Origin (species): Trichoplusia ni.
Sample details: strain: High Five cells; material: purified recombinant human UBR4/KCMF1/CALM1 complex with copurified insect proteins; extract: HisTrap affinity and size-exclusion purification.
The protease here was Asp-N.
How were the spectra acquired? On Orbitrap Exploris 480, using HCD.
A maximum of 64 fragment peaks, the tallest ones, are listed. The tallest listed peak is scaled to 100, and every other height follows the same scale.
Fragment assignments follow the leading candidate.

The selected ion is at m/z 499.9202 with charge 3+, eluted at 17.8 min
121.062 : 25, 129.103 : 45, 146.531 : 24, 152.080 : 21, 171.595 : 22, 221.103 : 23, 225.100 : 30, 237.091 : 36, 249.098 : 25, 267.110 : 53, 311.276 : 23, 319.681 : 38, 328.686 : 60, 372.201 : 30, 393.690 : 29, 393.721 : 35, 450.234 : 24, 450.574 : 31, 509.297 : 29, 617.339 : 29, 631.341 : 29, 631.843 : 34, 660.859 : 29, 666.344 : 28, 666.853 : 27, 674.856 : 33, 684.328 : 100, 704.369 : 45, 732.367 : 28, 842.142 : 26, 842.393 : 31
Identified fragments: y2 +SM (237.091); y6 (684.328); y8 +SA (842.393); b2 +SH (225.100); b4 +RK (509.297); b5²⁺ +F (328.686); b6²⁺ +S (372.201); b11²⁺ (631.341); b12²⁺ +S (674.856); b5-H2O²⁺ (319.681); b12-NH3²⁺ (666.344); b11²⁺+i (631.843)
Plausible peptides:
#1 SHRKFSAPRHGSM - 99%
Modifications: none; Elemental formula: C63H100N24O17S; Calculated monoisotopic mass: 1496.7419 Da; Cleavages seen: 7 of 12; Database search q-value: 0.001; Neutral mass: 1496.739 Da; Peptide ends: one end was not made by the enzyme; Stretches of unproven order: S1-H2, R3-K4, P8-G11